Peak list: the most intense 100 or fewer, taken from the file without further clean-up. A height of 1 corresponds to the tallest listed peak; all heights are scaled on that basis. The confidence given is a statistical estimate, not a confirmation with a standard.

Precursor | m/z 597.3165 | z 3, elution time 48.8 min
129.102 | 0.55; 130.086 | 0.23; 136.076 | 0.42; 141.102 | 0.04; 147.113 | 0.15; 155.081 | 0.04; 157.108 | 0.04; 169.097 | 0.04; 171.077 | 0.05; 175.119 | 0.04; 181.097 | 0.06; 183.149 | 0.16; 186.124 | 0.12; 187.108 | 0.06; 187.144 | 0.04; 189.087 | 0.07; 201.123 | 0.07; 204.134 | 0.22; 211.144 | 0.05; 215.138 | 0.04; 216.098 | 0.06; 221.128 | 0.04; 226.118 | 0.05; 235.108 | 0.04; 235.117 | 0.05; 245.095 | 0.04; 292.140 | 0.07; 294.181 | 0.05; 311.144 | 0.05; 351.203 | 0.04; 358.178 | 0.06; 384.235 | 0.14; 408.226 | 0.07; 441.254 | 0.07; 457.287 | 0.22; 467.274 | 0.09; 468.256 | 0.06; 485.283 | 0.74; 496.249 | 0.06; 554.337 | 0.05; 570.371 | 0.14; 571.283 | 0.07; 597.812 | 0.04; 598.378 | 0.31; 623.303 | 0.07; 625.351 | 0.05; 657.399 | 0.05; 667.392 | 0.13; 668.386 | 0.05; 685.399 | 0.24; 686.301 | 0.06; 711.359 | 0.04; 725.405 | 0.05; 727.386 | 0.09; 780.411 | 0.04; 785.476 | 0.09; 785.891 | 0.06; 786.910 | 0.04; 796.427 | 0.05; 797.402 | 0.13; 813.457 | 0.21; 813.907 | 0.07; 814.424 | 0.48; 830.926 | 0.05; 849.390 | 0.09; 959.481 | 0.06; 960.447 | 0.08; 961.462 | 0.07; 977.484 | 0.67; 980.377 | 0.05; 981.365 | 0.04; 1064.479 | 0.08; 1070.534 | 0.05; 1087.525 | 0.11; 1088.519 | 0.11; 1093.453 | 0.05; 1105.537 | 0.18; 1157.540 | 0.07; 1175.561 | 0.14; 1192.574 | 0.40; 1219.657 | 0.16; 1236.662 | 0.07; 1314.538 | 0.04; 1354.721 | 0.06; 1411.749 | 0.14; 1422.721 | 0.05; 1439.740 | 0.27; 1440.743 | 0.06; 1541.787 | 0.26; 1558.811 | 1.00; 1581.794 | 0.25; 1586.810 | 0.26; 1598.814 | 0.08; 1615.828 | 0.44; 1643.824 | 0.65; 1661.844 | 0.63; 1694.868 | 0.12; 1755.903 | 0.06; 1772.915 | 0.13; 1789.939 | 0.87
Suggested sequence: RLNTLSQYSRYGFGK - 0.99
Formula: C80H124N24O23
Bonds covered: 12 of 14
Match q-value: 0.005
Source protein: Ameloblastin (AMBN, Q9NP70)
Protein positions: 55-69
Protein's organism: Homo sapiens
Measured neutral mass: 1788.928 Da
Stretches of unproven order: R1-N3
Peak assignments:
m/z 1558.81: a(13)
m/z 1789.94: precursor
m/z 485.28: b(4)
m/z 977.48: y(8)
m/z 1643.82: b(14)
m/z 129.10: y(1)-18
m/z 814.42: y(7)
m/z 1615.83: y(14)-18
m/z 136.08: imm(Y)
m/z 1192.57: y(10)
m/z 1439.74: b(12)
m/z 1586.81: b(13)
m/z 685.40: b(6)
m/z 130.09: y(1)-17
m/z 204.13: y(2)
m/z 457.29: a(4)
m/z 813.46: b(7)
m/z 1105.54: y(9)
m/z 1219.66: b(10)
m/z 147.11: y(1)
m/z 384.24: b(3)
m/z 1411.75: a(12)
m/z 797.40: y(7)-17
m/z 667.39: b(6)-18
m/z 186.12: y(2)-18
m/z 1088.52: y(9)-17
m/z 1087.53: y(9)-18
m/z 467.27: b(4)-18
m/z 727.39: y(6)
m/z 960.45: y(8)-17
m/z 408.23: y(4)
m/z 813.91: b(14)-17^2
m/z 201.12: LS internal
m/z 571.28: y(5)
m/z 187.11: y(2)-17
m/z 1440.74: b(12) 13C
m/z 468.26: b(4)-17
m/z 216.10: NT internal
m/z 796.43: b(7)-17
m/z 1422.72: b(12)-17
m/z 187.14: TL-28 internal
m/z 215.14: TL internal
m/z 351.20: y(3)

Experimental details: Biological source: Homo sapiens. The peptides under study were measured in the absence of a protease digestion step. Run on Q Exactive.